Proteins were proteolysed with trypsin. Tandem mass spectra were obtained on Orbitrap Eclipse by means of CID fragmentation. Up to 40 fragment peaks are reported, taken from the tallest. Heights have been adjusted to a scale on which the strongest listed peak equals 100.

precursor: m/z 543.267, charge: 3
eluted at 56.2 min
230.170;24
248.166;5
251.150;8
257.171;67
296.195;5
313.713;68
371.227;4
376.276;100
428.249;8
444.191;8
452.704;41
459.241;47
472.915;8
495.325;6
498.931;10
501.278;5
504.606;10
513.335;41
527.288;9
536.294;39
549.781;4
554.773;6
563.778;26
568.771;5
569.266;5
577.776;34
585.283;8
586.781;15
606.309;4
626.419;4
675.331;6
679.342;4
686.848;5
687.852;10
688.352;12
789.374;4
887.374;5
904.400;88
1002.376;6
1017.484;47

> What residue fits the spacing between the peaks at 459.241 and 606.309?
The spacing of 147.068 matches phenylalanine (F), whose residue mass is 147.068.

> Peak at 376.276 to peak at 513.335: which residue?
The gap comes to 137.059. The residue that fits is histidine (H), residue mass 137.059.

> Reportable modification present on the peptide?
Yes. Modification list: a TMT 6/10/11-plex tag on the N-terminus, phosphorylation on S4 and a TMT 6/10/11-plex tag on K9.

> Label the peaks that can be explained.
{"230.170": "whole tag", "251.150": "int. LH", "257.171": "y2++", "313.713": "y3++", "371.227": "y4++", "376.276": "y1", "428.249": "y5++", "459.241": "b2", "495.325": "y2-H2O", "513.335": "y2", "536.294": "y7-H3PO4++", "577.776": "b8-H3PO4++", "585.283": "y7++", "606.309": "b3", "626.419": "y3", "675.331": "b4-H3PO4", "789.374": "b5-H3PO4", "904.400": "b6-H3PO4", "1002.376": "b6", "1017.484": "b7-H3PO4"}

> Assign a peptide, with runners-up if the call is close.
* [+229.1629]-NDFS[+79.9663]NDLHK[+229.1629] (prob. 99%)

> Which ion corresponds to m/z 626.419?
The signal at m/z 626.419 corresponds to y3, namely the last 3 residues (LHK), charge 1+.

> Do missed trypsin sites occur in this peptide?
No missed cleavages.